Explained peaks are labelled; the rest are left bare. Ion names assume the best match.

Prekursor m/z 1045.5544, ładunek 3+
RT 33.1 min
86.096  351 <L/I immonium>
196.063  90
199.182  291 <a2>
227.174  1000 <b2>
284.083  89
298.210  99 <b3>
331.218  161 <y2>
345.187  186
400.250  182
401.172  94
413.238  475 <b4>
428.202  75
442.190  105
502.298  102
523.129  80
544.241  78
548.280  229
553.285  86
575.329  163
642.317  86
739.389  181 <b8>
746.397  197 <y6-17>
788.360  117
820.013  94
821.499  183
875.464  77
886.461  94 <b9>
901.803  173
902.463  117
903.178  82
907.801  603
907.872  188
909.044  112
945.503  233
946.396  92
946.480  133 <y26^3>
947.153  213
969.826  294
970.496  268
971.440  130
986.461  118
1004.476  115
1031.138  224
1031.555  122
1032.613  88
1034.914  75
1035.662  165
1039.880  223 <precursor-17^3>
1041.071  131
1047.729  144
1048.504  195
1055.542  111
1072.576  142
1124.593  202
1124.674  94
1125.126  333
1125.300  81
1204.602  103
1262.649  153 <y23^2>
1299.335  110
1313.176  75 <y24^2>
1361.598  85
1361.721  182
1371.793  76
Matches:
- LLADPTGAFGKETDLLLDDSLVSLFGN[+0.9840]RR (confidence 0.70)
- LLADPTGAFGKETDLLLDDSLVSLFGNRR picked at isotope +1 (confidence 0.10)

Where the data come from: The sample was sourced from Equus caballus. The sample: material: spermatozoa; method: reversed-phase UHPLC, positive ESI, Q-TOF, auto MS/MS, label-free. Enzyme: trypsin. The technique used to fragment the peptides was CID.